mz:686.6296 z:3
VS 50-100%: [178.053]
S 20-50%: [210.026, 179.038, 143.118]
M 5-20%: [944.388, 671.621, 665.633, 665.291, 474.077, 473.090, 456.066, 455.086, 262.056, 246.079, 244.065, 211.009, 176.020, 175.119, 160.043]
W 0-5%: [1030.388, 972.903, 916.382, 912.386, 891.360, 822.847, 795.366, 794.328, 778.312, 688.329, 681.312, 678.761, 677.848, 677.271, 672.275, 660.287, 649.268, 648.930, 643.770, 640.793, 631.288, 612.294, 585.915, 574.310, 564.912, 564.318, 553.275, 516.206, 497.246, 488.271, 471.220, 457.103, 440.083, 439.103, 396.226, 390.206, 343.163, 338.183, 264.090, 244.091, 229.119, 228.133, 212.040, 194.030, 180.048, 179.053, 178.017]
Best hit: [Carbamidomethyl]-IGDQWDKQHDM[Oxidation]GHMMR (confidence 0.55); IGD[Carbamidomethyl]QWDKQHDM[Oxidation]GHMMR (confidence 0.15); none of these (confidence 0.30)
The peaks do not settle the modification site.
Measured neutral mass: 2056.867 Da
What each peak is (first sequence): 175.12 (y1); 631.29 (y5); 778.31 (y6); 1030.39 (y8); 643.77 (y10^2); 794.33 (y12^2); 944.39 (y15^2); 228.13 (b2); 343.16 (b3); 471.22 (b4); 640.79 (b10^2); 912.39 (y15-64^2); 143.12 (a1)

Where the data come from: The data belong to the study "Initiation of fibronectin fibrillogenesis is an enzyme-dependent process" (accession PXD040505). This one is from Homo sapiens. Proteins reduced with DTT, alkylated with iodoacetamide, trypsin digested in solution or in gel; C18 desalting; reverse-phase nanoLC on a Reprosil capillary; Q Exactive Plus or HF, positive mode, top 10 or top 18 HCD; MaxQuant or Andromeda search with lysine oxidation as a variable modification. enzyme=trypsin. Peptides were fragmented with HCD.